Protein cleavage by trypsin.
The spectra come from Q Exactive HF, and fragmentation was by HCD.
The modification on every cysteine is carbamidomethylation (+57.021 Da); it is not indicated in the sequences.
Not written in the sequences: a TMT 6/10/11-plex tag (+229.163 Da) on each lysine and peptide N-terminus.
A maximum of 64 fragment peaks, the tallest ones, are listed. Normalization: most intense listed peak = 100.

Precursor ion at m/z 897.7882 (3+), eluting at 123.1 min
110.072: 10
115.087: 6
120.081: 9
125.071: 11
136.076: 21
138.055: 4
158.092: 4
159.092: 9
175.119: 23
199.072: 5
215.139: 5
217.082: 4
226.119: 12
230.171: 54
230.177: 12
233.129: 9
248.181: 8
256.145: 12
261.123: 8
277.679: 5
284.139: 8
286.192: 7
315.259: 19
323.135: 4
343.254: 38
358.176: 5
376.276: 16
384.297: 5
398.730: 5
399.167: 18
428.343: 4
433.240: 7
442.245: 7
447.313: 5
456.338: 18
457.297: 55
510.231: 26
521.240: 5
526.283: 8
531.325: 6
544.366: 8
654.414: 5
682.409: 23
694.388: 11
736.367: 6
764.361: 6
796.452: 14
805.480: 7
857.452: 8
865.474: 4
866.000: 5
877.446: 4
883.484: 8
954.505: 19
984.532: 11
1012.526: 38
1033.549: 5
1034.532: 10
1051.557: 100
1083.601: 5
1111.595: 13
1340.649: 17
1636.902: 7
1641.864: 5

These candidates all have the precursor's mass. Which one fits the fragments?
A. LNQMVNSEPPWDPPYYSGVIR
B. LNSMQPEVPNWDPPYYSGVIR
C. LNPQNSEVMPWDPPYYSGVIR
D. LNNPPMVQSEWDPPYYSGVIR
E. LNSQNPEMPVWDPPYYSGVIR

Candidate C: LNPQNSEVMPWDPPYYSGVIR. Matching the b and y ions to the spectrum gives 9 for A, 9 for B, 14 for C, 9 for D and 11 for E.

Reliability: near certain
Matched peaks: {"immonium Y": 136.08, "y1-NH3": 158.09, "immonium W": 159.09, "y1": 175.12, "internal SE-H2O": 199.07, "internal SE": 217.08, "internal PQ": 226.12, "intact tag": 230.17, "internal PY-CO": 233.13, "internal PW-CO": 256.15, "internal PY": 261.12, "internal PW": 284.14, "a1": 315.26, "b1": 343.25, "internal PPY": 358.18, "internal PWD": 399.17, "b2": 457.30, "internal PPYY": 521.24, "y9(2+)": 526.28, "y5": 531.33, "a4": 654.41, "b4": 682.41, "y6": 694.39, "b5": 796.45, "y7": 857.45, "b6-H2O": 865.47, "b6": 883.48, "y8": 954.51, "a7": 984.53, "b7": 1012.53, "y9-H2O": 1033.55, "y9-NH3": 1034.53, "y9": 1051.56, "a8": 1083.60, "b8": 1111.60}